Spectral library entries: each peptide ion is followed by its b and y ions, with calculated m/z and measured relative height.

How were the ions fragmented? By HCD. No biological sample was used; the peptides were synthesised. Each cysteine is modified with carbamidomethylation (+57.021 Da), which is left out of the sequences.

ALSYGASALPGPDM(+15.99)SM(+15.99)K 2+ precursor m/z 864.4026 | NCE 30
[
894.370, 1.000 (y(8))
1007.454, 0.136 (y(9))
1165.523, 0.113 (y(11))
1293.581, 0.096 (y(13))
1078.491, 0.083 (y(10))
272.160, 0.076 (b(3))
721.352, 0.071 (b(8))
185.128, 0.069 (b(2))
797.317, 0.056 (y(7))
528.216, 0.054 (y(4))
563.282, 0.043 (b(6))
740.295, 0.043 (y(6))
834.436, 0.036 (b(9))
650.314, 0.036 (b(7))
1236.560, 0.034 (y(12))
]

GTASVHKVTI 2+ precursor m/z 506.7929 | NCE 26
[
441.246, 1.000 (b(9)²⁺)
233.150, 0.849 (y(2))
427.758, 0.767 (y(8)²⁺)
780.436, 0.690 (b(8))
597.372, 0.683 (y(5))
783.472, 0.391 (y(7))
854.509, 0.336 (y(8))
159.076, 0.300 (b(2))
392.240, 0.292 (y(7)²⁺)
460.313, 0.284 (y(4))
696.440, 0.261 (y(6))
681.368, 0.237 (b(7))
390.722, 0.202 (b(8)²⁺)
553.273, 0.189 (b(6))
132.102, 0.144 (y(1))
317.146, 0.144 (b(4))
478.282, 0.144 (y(9)²⁺)
881.484, 0.127 (b(9))
348.724, 0.057 (y(6)²⁺)
416.214, 0.047 (b(5))
332.218, 0.041 (y(3))
230.114, 0.036 (b(3))
]

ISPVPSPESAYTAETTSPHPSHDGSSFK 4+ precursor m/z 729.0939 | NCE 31
[
961.437, 1.000 (y(9))
842.882, 0.656 (y(16)²⁺)
893.406, 0.616 (y(17)²⁺)
742.842, 0.468 (y(14)²⁺)
807.359, 0.432 (y(23)³⁺)
807.363, 0.432 (y(15)²⁺)
1195.549, 0.404 (y(11))
201.123, 0.339 (b(2))
692.318, 0.333 (y(13)²⁺)
525.267, 0.320 (y(5))
974.937, 0.294 (y(18)²⁺)
778.349, 0.292 (y(22)³⁺)
1053.972, 0.242 (y(20)²⁺)
965.494, 0.226 (b(10))
147.113, 0.224 (y(1))
598.278, 0.224 (y(11)²⁺)
549.752, 0.196 (y(10)²⁺)
397.245, 0.184 (b(4))
641.794, 0.178 (y(12)²⁺)
381.213, 0.136 (y(3))
1010.456, 0.135 (y(19)²⁺)
294.181, 0.133 (y(2))
298.176, 0.105 (b(3))
1282.581, 0.101 (y(12))
864.385, 0.094 (y(8))
640.294, 0.088 (y(6))
481.222, 0.088 (y(9)²⁺)
1098.496, 0.086 (y(10))
1118.493, 0.083 (y(21)²⁺)
]